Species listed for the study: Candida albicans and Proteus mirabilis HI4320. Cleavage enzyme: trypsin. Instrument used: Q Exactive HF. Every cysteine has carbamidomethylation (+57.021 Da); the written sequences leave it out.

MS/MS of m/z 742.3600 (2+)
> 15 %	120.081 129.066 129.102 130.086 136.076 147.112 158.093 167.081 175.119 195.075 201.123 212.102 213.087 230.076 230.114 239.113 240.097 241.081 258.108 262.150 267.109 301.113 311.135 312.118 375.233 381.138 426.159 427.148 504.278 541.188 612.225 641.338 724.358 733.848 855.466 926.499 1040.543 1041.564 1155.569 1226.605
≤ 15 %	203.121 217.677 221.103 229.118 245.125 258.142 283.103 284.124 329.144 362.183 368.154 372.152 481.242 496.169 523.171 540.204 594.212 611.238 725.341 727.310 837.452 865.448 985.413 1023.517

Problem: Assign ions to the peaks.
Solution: y1 = 175.119, y2 = 262.150, y3 = 375.233, y4 = 504.278, y5 = 641.338, y7 = 855.466, y8 = 926.499, y9 = 1040.543, y10 = 1155.569, y11 = 1226.605, b2 = 258.108, b3 = 329.144, y1-NH3 = 158.093, y2-NH3 = 245.125, y7-H2O = 837.452, y9-NH3 = 1023.517, b2-H2O = 240.097, b2-NH3 = 241.081, b3-H2O = 311.135, b3-NH3 = 312.118, b4-H2O = 426.159, b4-NH3 = 427.148, b5-H2O = 540.204, b5-NH3 = 541.188, b6-H2O = 611.238, b6-NH3 = 612.225, a2 = 230.114, prec-NH3++ = 733.848, int LS = 201.123, int TH-H2O = 221.103, int DN = 230.076, int TH = 239.113, int HE = 267.109, int ADN = 301.113, int THE = 368.154, int ADNA = 372.152, int LTHE = 481.242

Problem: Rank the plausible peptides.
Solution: QEADNALTHELSR
Assignment confidence: 0.99

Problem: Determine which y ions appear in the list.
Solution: y1, y2, y3, y4, y5, y7, y8, y9, y10 and y11.

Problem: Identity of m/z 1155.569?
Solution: The identity of the m/z 1155.569 peak is y10: the last 10 residues (DNALTHELSR), charge 1+.

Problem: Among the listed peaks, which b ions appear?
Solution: b2 and b3.

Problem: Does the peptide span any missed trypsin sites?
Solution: No missed sites.